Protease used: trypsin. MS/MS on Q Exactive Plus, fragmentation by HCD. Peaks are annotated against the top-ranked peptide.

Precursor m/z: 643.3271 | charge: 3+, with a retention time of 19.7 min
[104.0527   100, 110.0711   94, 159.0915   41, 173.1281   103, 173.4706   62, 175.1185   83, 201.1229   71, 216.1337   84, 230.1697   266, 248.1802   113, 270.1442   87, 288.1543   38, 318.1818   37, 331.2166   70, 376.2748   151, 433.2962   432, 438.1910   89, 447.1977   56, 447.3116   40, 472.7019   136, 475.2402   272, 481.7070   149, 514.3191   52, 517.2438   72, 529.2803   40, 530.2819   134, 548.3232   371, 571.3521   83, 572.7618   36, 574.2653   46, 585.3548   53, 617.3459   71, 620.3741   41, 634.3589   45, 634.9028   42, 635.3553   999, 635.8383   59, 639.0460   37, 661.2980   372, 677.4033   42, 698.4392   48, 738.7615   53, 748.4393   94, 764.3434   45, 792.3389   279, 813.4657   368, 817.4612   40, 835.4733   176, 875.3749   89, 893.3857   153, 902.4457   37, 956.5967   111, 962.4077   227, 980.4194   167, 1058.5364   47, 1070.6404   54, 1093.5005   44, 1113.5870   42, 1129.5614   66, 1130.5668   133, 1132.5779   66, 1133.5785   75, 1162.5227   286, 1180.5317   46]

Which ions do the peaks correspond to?
376.2748 y1, 433.2962 y2, 548.3232 y3, 635.3553 y4, 318.1818 y4^2+, 748.4393 y5, 835.4733 y6, 517.2438 b3, 574.2653 b4, 661.2980 b5, 792.3389 b6, 893.3857 b7, 980.4194 b8, 1093.5005 b9, 1180.5317 b10, 617.3459 y4-H2O, 817.4612 y6-H2O, 875.3749 b7-H2O, 962.4077 b8-H2O, 1162.5227 b10-H2O, 764.3434 a6, 173.1281 internal SL-CO, 201.1229 internal SL, 270.1442 internal SLS-H2O, 288.1543 internal SLS, 104.0527 imm M, 230.1697 whole tag

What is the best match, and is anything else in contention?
{"(tmt)-GDDGSMTSLSISN(deam)GK(tmt)": "near certain, 99%"}

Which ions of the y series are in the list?
y1, y2, y3, y4, y5 and y6.